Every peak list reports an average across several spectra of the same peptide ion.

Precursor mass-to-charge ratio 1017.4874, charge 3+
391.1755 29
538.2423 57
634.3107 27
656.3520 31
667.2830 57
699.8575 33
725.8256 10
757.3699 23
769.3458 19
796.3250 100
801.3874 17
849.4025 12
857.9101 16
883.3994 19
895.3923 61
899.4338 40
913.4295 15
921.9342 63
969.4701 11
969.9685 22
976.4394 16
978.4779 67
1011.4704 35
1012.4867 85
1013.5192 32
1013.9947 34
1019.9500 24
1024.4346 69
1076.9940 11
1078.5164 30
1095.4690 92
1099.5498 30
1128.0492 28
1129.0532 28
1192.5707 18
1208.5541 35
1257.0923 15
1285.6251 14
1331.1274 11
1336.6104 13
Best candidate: KIEDAVDGAISWLDSNQLAEVEEFEDK
Assignment confidence: 99%
Mods: none
Molecular formula: C133H204N32O50
Matched intensity: 85%
Source protein: Heat shock 70 kDa protein (HSP70, P11143)
Species: Zea mays
Peak assignments:
391.1755	y3
538.2423	y4
667.2830	y5
796.3250	y6
895.3923	y7
1024.4346	y8
1095.4690	y9
1208.5541	y10
1336.6104	y11
725.8256	y12 2+
769.3458	y13 2+
883.3994	y15 2+
976.4394	y16 2+
1019.9500	y17 2+
656.3520	b6
899.4338	b9
1099.5498	b11
1285.6251	b12
699.8575	b13 2+
757.3699	b14 2+
857.9101	b16 2+
921.9342	b17 2+
978.4779	b18 2+
1013.9947	b19 2+
1078.5164	b20 2+
1128.0492	b21 2+
1192.5707	b22 2+
1257.0923	b23 2+
634.3107	b12-H2O 2+
913.4295	b17-NH3 2+
969.4701	b18-H2O 2+
969.9685	b18-NH3 2+
1011.4704	precursor-H2O 3+

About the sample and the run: The sample material stems from Zea mays. For these spectra the fragmentation method was CID.